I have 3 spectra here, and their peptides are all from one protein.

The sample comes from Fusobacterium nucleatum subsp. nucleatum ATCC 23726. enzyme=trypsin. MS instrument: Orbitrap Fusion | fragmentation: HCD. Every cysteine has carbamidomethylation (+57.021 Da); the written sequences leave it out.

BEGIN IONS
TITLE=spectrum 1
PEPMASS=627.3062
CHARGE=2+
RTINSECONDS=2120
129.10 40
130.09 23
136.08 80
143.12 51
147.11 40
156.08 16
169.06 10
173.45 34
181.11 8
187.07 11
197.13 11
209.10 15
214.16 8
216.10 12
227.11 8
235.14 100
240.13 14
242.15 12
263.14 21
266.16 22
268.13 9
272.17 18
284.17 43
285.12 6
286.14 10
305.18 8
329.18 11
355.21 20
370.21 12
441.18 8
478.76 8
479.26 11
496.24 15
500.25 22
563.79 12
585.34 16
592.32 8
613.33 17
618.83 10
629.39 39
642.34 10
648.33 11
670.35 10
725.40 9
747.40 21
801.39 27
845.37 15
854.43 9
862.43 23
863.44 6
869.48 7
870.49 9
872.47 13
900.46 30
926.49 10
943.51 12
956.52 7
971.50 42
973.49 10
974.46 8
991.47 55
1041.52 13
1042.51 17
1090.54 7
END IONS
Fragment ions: 147.11: y1+ +K, 648.33: y5+, 747.40: y6+ +V, 862.43: y7+ +D, 991.47: y8+ +E, 496.24: y8++, 1090.54: y9+ +V, 263.14: b2+ +YV, 129.10: y1-H2O+, 130.09: y1-NH3+, 974.46: b8-H2O+, 235.14: a2+, 500.25: DVER internal, 136.08: immonium Y
Match: YVEDVERTDK (0.99)

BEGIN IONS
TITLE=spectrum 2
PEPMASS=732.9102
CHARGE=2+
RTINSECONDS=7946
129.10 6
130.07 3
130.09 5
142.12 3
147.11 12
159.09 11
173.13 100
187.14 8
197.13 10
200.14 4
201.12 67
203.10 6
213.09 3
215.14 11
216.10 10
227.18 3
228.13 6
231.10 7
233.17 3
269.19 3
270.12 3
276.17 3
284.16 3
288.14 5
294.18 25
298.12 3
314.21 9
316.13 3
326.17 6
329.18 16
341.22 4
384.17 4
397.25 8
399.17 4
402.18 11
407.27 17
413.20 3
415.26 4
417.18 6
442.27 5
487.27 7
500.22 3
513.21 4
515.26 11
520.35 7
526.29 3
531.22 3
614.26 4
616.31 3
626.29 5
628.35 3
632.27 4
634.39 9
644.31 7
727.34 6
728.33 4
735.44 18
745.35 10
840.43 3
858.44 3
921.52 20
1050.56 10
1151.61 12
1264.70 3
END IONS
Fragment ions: 147.11: y1+ +K, 294.18: y2+ +F, 407.27: y3+ +I, 520.35: y4+ +I, 634.39: y5+ +N, 735.44: y6+ +T, 921.52: y7+ +W, 1050.56: y8+ +E, 1151.61: y9+ +T, 1264.70: y10+ +L, 201.12: b2+ +SL, 314.21: b3+ +L, 415.26: b4+ +T, 129.10: y1-H2O+, 130.09: y1-NH3+, 276.17: y2-H2O+, 397.25: b4-H2O+, 526.29: b5-H2O+, 173.13: a2+, 187.14: LT-CO internal, 197.13: LT-H2O internal, 200.14: NI-CO internal, 203.10: TE-CO internal, 213.09: TE-H2O internal, 215.14: LT internal, 216.10: TN internal, 227.18: LL internal, 228.13: NI internal, 231.10: TE internal, 270.12: WT-H2O internal, 288.14: WT internal, 298.12: EW-H2O internal, 316.13: EW internal, 329.18: TNI internal, 341.22: NII internal, 384.17: WTN-H2O internal, 399.17: TEW-H2O internal, 402.18: WTN internal, 417.18: TEW internal, 442.27: TNII internal, 515.26: WTNI internal, 531.22: EWTN internal, 159.09: immonium W
Match: SLLTEWTNIIFK (0.99)

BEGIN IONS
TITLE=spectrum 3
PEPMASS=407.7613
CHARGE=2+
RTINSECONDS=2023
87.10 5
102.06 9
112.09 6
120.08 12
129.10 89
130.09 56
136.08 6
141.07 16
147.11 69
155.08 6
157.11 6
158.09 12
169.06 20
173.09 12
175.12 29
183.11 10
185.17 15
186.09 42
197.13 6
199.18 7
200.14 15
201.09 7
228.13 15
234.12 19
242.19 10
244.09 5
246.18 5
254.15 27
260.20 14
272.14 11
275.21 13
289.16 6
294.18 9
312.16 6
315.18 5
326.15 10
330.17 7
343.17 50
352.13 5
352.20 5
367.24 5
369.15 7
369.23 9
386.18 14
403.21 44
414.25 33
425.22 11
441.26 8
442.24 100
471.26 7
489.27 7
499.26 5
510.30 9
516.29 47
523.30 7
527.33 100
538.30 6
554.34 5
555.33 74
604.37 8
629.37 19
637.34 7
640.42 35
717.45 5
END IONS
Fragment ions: 147.11: y1+ +K, 260.20: y2+ +I, 343.17: b3+ +RGE, 442.24: b4+ +V, 555.33: b5+ +I, 129.10: y1-H2O+, 130.09: y1-NH3+, 242.19: y2-H2O+, 326.15: b3-NH3+, 425.22: b4-NH3+, 538.30: b5-NH3+, 315.18: a3+, 414.25: a4+, 527.33: a5+, 102.06: immonium E, 112.09: immonium R-NH3
Match: RGEVIIK (0.90)

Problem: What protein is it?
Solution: ABC transporter, substrate-binding protein, family 5 (oppA, D5RFD6).

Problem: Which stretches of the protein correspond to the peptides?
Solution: YVEDVERTDK (80-89), SLLTEWTNIIFK (157-168), RGEVIIK (205-211).

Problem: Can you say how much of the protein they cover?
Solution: Coverage = 29/499 residues = 6%.